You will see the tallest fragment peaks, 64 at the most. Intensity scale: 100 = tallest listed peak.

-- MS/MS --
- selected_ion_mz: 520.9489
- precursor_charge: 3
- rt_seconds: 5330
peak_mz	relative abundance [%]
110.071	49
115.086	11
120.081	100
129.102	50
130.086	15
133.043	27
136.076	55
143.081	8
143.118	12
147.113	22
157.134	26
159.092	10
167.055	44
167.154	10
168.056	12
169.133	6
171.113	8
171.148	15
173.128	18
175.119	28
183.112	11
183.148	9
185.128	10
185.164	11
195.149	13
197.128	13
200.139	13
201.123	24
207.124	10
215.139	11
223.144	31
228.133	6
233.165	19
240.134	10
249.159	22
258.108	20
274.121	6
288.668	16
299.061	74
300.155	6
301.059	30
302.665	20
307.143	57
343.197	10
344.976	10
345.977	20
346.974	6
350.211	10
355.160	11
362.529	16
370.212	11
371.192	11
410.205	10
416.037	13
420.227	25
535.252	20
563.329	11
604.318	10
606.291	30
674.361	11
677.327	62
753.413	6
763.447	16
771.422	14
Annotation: 147.11: y1; 307.14: y2; 420.23: y3; 535.25: y4; 606.29: y5; 677.33: y6; 771.42: b7; 129.10: y1-H2O; 130.09: y1-NH3; 240.13: b2-H2O; 355.16: b3-H2O; 753.41: b7-H2O; 258.11: internal-AAD; 300.16: internal-ADL; 371.19: internal-IAAD; 133.04: imm C(cam)
Leading candidate: EKDILTAIAADLC[+57.0215]K - almost certain
Mods: carbamidomethylation on C13; Intensity explained: 30%; Backbone bonds with an ion: 7 of 13; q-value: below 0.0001; Protein match: Aldehyde dehydrogenase family 3 member A2 (ALDH3A2, P51648); Residues: 38-51; Observed mass: 1559.825 Da; Order not fixed by the main ion series: E1-A7

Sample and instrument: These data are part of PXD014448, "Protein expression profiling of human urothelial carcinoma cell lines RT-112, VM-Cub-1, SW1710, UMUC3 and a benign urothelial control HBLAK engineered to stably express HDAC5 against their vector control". Sample: Homo sapiens. Recorded for this sample: strain: VM-CUB-1; material: cultured cells; genotype: HDAC5 overexpression (lentiviral); health: urothelial carcinoma; medium: DMEM GlutaMAX with 10% fetal calf serum. Digestion: trypsin. MS2 spectra: HCD, acquired on Q Exactive.